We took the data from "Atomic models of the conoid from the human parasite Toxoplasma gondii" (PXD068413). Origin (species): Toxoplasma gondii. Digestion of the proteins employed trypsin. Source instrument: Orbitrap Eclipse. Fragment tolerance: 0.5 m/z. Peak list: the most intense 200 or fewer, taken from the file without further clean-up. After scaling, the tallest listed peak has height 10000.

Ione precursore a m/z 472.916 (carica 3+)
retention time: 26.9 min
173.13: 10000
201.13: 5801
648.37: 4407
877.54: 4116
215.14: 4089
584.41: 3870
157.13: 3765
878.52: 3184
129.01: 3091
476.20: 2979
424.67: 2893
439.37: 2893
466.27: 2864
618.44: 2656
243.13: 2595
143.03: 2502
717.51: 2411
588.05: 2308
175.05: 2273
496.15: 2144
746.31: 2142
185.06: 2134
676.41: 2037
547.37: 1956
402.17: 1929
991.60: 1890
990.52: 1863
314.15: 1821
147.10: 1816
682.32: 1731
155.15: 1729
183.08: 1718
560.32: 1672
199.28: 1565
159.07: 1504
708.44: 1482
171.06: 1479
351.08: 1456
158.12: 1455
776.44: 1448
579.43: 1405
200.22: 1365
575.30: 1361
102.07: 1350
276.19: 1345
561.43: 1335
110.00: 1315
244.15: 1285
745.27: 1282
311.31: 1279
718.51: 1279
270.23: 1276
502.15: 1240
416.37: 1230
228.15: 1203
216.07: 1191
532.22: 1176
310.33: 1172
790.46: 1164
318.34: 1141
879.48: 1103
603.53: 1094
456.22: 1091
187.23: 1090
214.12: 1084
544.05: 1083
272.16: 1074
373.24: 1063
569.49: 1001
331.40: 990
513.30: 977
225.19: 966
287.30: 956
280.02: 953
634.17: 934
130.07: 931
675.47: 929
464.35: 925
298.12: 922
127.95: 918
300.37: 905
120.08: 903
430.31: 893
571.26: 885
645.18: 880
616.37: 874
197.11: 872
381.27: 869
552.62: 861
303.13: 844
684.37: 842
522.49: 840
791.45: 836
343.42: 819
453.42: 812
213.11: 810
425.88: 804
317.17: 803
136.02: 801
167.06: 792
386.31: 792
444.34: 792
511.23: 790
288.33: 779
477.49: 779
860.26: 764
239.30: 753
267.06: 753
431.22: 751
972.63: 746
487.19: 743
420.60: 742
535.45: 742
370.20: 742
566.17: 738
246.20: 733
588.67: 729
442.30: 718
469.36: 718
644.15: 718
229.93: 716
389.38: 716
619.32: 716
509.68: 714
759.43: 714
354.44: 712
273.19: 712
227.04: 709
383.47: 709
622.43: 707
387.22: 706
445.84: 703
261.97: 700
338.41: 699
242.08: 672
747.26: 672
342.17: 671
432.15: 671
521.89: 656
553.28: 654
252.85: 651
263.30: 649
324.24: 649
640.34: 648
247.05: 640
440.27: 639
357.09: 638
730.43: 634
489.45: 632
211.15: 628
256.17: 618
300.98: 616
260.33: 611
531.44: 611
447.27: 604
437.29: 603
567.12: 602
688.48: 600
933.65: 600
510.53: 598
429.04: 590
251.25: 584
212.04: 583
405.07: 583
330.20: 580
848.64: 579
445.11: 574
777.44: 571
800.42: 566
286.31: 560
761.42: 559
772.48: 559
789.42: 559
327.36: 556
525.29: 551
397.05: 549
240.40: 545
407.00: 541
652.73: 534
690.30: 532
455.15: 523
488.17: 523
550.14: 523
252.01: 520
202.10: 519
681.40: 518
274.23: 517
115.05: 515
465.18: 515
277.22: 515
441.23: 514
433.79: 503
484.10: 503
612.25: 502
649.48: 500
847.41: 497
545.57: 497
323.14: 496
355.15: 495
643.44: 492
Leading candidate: LEALISDDEKQR, firm, 99%
Molecular formula: C59H101N17O23
Matched intensity: 14%
Backbone bonds with an ion: 9 of 11
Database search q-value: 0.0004
From protein: Uncharacterized protein (TGME49_262933, S8GMC0)
Location: 346-357
Species: Toxoplasma gondii
Identified fragments: 877.54 is y7, 215.14 is a2, 157.13 is y1-H2O, 439.37 is y7++, 243.13 is b2, 588.05 is y10++, 175.05 is y1, 990.52 is y8, 314.15 is b3 or b6++, 560.32 is y4, 790.46 is y6, 675.47 is y5, 552.62 is y9++, 303.13 is y2